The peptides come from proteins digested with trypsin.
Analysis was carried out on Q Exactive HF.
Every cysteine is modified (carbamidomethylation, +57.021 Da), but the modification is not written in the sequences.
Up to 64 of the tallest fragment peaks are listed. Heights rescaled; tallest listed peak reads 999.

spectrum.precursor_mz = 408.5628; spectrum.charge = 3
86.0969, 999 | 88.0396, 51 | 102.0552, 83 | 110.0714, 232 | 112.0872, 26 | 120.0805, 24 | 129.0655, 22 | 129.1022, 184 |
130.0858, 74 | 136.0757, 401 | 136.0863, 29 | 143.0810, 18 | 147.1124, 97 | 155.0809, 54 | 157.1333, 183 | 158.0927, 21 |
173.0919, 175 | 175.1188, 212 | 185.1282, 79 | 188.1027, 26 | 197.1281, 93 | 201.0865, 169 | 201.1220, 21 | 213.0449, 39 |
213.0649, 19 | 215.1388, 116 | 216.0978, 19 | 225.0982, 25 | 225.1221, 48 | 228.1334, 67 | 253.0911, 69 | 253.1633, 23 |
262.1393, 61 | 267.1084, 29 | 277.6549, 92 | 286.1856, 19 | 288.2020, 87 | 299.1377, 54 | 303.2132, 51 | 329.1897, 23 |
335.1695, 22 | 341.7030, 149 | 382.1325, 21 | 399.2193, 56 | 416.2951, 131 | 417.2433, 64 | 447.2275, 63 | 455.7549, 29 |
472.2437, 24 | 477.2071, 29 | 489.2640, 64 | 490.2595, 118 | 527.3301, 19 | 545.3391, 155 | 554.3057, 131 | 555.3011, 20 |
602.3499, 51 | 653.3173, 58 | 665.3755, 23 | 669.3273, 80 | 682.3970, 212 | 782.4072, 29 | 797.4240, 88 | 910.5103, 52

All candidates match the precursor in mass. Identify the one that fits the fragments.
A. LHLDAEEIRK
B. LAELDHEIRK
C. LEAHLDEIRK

Choice B (LAELDHEIRK).

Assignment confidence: 0.99
What each peak is:
86.0969	immonium L/I
110.0714	immonium H
682.3970	y5
129.1022	y1-H2O
157.1333	a2
173.0919	AE-CO internal
201.0865	AE internal
545.3391	y4
341.7030	y5++
416.2951	y3
147.1124	y1
797.4240	y6
102.0552	immonium E
185.1282	b2
130.0858	y1-NH3
253.0911	DH internal
399.2193	y6++
910.5103	y7
303.2132	y2
88.0396	immonium D
455.7549	y7++
267.1084	HE internal
112.0872	immonium R-NH3
225.0982	DH-CO internal
665.3755	y5-NH3
382.1325	DHE internal
527.3301	y4-H2O
286.1856	y2-NH3